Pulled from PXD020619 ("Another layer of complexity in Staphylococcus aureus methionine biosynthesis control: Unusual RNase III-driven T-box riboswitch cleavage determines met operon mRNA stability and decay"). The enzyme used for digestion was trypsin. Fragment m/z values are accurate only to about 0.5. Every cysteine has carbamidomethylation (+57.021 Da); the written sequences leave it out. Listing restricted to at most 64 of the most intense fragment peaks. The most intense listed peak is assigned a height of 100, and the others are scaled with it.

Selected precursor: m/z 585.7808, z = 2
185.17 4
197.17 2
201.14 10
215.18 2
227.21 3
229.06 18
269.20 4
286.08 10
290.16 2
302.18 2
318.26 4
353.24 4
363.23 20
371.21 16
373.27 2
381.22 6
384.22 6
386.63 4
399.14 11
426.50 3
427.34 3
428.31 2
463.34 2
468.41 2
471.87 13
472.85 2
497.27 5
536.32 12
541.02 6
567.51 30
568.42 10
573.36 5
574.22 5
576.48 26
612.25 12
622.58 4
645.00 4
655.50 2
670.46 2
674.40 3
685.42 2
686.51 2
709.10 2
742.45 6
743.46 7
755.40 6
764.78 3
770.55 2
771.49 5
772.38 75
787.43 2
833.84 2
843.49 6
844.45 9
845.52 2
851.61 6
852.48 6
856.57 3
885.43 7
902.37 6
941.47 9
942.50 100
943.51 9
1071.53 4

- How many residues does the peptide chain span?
  A total of 11 residues.

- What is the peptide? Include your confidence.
  - VEGICDIDGGK(+8.01): 99%

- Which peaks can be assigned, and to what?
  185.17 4 n/a
197.17 2 n/a
201.14 10 a2
215.18 2 n/a
227.21 3 n/a
229.06 18 b2
269.20 4 y3
286.08 10 b3
290.16 2 n/a
302.18 2 n/a
318.26 4 n/a
353.24 4 n/a
363.23 20 n/a
371.21 16 a4
373.27 2 n/a
381.22 6 b4-H2O
384.22 6 y4
386.63 4 y7^2
399.14 11 b4
426.50 3 n/a
427.34 3 n/a
428.31 2 n/a
463.34 2 n/a
468.41 2 n/a
471.87 13 y9^2
472.85 2 n/a
497.27 5 y5
536.32 12 y10^2
541.02 6 n/a
567.51 30 n/a
568.42 10 n/a
573.36 5 n/a
574.22 5 n/a
576.48 26 n/a
612.25 12 y6
622.58 4 n/a
645.00 4 n/a
655.50 2 n/a
670.46 2 n/a
674.40 3 b6
685.42 2 n/a
686.51 2 n/a
709.10 2 n/a
742.45 6 n/a
743.46 7 n/a
755.40 6 n/a
764.78 3 n/a
770.55 2 n/a
771.49 5 n/a
772.38 75 y7
787.43 2 b7
833.84 2 n/a
843.49 6 n/a
844.45 9 n/a
845.52 2 n/a
851.61 6 n/a
852.48 6 n/a
856.57 3 n/a
885.43 7 y8
902.37 6 b8
941.47 9 b9-H2O
942.50 100 y9
943.51 9 y9 M+1
1071.53 4 y10

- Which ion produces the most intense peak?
  The ion y9 accounts for m/z 942.50: the last 9 residues (GICDIDGGK), charge 1+.

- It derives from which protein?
  Adenylate kinase (adk, P65201), residues 146 to 156.

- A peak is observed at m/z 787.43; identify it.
  m/z 787.43 is identified as b7, representing the first 7 residues (VEGICDI), charge 1+.